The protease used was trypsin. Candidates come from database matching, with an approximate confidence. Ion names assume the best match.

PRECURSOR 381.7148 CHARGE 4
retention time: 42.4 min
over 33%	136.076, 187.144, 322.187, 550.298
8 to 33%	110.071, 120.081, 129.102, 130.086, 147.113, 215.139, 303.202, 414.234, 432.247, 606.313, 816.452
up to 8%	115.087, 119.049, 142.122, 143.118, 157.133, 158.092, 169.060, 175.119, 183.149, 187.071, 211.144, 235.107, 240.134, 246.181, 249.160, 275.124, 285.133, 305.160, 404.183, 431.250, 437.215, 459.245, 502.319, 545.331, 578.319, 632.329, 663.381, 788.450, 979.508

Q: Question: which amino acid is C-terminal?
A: Lysine, symbol K.

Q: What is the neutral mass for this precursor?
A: 1522.830 Da, where the mass equals 4 times (m/z − 1.00728).

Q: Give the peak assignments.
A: 147.113 y1, 246.181 y2, 303.202 y3, 432.247 y4, 545.331 y5, 322.187 b3, 459.245 b4, 606.313 b5, 816.452 b7, 979.508 b8, 129.102 y1-H2O, 130.086 y1-NH3, 414.234 y4-H2O, 157.133 a2, 431.250 a4, 578.319 a5, 788.450 a7, 169.060 int(EG-H2O), 183.149 int(PL-CO), 187.071 int(EG), 211.144 int(PL), 275.124 int(HH), 285.133 int(HF), 110.071 imm H, 120.081 imm F, 136.076 imm Y

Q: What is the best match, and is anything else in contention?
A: ALHHFPLYIEGVK [99%]

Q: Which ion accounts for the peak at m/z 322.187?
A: m/z: 322.187 | Ion: b3 | Description: the first 3 residues (ALH), charge 1+